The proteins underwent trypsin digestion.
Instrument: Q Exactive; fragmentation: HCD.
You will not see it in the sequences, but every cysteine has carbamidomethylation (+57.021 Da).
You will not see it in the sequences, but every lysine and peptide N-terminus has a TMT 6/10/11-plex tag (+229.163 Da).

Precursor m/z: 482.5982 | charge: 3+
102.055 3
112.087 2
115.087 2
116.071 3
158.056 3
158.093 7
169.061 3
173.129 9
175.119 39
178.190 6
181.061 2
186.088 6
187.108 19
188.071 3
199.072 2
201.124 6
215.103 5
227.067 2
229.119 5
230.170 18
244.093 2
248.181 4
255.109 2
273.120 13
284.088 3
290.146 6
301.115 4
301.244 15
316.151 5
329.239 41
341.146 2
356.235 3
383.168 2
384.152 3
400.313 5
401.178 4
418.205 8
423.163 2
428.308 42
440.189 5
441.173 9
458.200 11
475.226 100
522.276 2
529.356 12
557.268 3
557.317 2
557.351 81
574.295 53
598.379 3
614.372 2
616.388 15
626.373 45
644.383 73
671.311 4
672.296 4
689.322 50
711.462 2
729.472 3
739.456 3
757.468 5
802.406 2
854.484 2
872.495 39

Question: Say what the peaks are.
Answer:
102.055 immonium E
112.087 immonium R-NH3
158.093 y1-NH3
173.129 int. SL-CO
175.119 y1
186.088 int. GQ
187.108 int. DV-CO
201.124 int. SL
215.103 int. DV
229.119 int. VE
230.170 tag ion
244.093 int. QD
273.120 y2-NH3
290.146 y2
301.115 int. GQD
301.244 a1
316.151 int. VES
329.239 b1
400.313 a2
401.178 y3-NH3
418.205 y3
428.308 b2
458.200 y4-NH3
475.226 y4
529.356 a3
557.268 y5-NH3
557.351 b3
574.295 y5
616.388 a4
626.373 b4-H2O
644.383 b4
671.311 y6-H2O
672.296 y6-NH3
689.322 y6
729.472 a5
739.456 b5-H2O
757.468 b5
802.406 y7
854.484 b6-H2O
872.495 b6

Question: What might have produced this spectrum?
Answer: VVESLDVGQDR (99%)

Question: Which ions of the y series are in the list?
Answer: y1, y2, y3, y4, y5, y6 and y7.

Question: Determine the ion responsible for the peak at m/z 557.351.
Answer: m/z 557.351: b3, the first 3 residues (VVE), charge 1+.

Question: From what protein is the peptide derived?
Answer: Collagen alpha-3(VI) chain (COL6A3, P12111), residues 1054 to 1064.

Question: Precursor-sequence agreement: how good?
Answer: The m/z should be 482.5981 in theory, so the error is +0.2 ppm.